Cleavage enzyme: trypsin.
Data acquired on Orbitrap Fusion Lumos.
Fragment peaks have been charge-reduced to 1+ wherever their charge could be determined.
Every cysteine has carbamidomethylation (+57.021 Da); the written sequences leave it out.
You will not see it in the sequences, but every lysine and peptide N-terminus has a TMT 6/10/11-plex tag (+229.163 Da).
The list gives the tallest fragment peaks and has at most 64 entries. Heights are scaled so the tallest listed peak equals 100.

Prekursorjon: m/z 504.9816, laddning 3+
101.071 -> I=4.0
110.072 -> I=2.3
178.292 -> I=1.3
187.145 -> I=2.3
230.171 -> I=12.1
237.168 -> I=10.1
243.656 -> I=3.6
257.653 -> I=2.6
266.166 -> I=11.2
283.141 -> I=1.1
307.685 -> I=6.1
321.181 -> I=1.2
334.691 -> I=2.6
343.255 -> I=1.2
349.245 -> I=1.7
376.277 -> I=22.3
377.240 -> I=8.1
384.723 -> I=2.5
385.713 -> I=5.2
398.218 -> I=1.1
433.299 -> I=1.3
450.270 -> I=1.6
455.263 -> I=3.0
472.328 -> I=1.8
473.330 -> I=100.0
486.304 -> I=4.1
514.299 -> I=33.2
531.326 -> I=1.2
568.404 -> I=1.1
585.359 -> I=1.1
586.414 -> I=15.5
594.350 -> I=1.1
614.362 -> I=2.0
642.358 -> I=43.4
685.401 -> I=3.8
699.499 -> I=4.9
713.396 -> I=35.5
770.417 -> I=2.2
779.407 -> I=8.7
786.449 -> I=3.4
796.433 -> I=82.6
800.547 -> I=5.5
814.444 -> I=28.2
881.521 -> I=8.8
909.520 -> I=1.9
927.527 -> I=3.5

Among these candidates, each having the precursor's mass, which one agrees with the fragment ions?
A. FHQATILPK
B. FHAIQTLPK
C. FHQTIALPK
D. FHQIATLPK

Answer: A

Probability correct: 0.99
Ion assignments:
Imm-Q 101.071
Imm-H 110.072
cleaved tag 230.171
y2++ 237.168
b2++ 257.653
a1 349.245
y1 376.277
b1 377.240
b6-H2O++ 455.263
y2 473.330
a2 486.304
b2 514.299
y3-H2O 568.404
y3 586.414
a3 614.362
b3 642.358
a4 685.401
y4 699.499
b4 713.396
a5 786.449
b5-H2O 796.433
y5 800.547
b5 814.444
b6-H2O 909.520
b6 927.527